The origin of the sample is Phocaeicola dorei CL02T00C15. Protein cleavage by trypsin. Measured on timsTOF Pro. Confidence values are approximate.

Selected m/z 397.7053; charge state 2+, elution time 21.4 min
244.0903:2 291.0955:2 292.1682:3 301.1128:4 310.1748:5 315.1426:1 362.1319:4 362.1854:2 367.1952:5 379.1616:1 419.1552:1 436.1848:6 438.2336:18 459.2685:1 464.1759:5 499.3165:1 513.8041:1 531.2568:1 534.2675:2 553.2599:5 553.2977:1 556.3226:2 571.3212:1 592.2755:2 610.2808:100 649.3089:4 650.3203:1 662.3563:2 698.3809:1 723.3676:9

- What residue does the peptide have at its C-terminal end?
  K, lysine.

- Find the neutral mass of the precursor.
  It comes to 793.396 Da, via (m/z − 1.00728) × 2.

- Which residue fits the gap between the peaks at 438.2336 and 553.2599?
  For a gap of 115.0263, the match is aspartate (D), with residue mass 115.0269.

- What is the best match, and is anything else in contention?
  AIGDAGYK - 99%

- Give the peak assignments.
  310.1748 (y2) | 367.1952 (y3) | 438.2336 (y4) | 553.2599 (y5) | 610.2808 (y6) | 723.3676 (y7) | 362.1854 (y7^2+) | 592.2755 (y6-H2O) | 244.0903 (internal GDA) | 301.1128 (internal GDAG)